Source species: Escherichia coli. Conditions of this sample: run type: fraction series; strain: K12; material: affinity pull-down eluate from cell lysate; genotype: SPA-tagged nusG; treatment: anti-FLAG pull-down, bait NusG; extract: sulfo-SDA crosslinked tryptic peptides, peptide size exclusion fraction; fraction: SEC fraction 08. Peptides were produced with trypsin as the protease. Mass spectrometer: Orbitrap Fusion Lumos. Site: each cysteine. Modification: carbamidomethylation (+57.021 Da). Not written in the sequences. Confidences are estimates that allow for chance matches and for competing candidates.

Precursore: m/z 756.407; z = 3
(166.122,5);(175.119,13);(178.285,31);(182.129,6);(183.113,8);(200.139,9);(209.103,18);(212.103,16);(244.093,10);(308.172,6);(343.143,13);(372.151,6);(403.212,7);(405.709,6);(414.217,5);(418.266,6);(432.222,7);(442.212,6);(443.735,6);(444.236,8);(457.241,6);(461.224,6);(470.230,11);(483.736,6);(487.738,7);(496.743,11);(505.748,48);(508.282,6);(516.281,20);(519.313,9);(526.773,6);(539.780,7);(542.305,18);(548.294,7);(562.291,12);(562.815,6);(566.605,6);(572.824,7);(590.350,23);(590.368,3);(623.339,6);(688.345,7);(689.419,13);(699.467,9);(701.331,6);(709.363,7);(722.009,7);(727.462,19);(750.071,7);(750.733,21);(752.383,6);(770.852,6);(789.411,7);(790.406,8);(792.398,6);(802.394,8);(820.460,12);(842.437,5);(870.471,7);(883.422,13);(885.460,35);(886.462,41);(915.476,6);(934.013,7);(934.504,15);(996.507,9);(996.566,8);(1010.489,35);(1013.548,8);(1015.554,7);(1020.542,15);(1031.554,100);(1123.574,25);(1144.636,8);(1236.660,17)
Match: AHVKGESTEALLPNMVATSLAK
Estimated confidence: 0.99
Mods: none
Matched intensity: 54%
Protein's organism: Escherichia coli
Precursor neutral mass: 2266.199 Da
Residues the ladder does not order: A1-H2, K4-S7, L20-K22
Peaks accounted for:
166.122 y3²⁺
418.266 y4
519.313 y5
590.350 y6
689.419 y7
820.460 y8
934.504 y9
1031.554 y10
516.281 y10²⁺
1144.636 y11
572.824 y11²⁺
209.103 b2
308.172 b3
709.363 b7
405.709 b8²⁺
470.230 b9²⁺
1010.489 b10
505.748 b10²⁺
1123.574 b11
562.291 b11²⁺
1236.660 b12
200.139 y2-H2O
1013.548 y10-H2O
792.398 b8-H2O
461.224 b9-H2O²⁺
496.743 b10-H2O²⁺
750.733 parent-NH3³⁺
212.103 int PN
343.143 int PNM
442.212 int PNMV